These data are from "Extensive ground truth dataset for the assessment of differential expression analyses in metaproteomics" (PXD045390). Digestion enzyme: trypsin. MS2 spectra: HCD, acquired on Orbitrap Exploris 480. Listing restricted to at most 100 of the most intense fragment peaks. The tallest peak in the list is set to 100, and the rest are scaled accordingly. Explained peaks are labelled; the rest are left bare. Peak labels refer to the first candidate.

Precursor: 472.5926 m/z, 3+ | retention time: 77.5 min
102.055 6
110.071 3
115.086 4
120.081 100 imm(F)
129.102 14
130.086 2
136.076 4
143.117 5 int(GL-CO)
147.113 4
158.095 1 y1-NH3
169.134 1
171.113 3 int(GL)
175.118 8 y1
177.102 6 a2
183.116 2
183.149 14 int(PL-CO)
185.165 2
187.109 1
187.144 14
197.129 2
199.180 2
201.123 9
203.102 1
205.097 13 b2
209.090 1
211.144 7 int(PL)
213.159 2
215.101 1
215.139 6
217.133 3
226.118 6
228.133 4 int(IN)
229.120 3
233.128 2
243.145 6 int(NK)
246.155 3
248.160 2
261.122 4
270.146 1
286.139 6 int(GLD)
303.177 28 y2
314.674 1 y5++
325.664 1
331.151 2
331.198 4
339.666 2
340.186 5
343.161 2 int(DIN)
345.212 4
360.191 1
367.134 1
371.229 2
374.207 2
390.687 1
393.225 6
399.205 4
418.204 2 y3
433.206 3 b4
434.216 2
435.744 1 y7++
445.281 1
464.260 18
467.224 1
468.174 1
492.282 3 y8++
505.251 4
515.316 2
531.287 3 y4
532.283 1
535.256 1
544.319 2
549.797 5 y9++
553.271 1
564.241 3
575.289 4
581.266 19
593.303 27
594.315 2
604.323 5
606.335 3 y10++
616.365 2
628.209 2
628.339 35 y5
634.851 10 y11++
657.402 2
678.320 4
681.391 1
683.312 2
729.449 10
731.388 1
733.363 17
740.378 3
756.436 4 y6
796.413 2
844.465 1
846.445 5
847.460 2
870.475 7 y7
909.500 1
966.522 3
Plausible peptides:
- FGLDINKPLDQR [toss-up]
- FGLDLNKPLDQR [toss-up]
Leucine and isoleucine cannot be told apart here.
Measured neutral mass: 1414.756 Da
Likely co-fragmented peptide: LTHDNPFEAFAR, 3+, precursor 473.23. Ions: b2 215.139, y2 246.155, y3 393.225, y4 464.260, b4 467.224, b5 581.266, y5 593.303, b6 678.320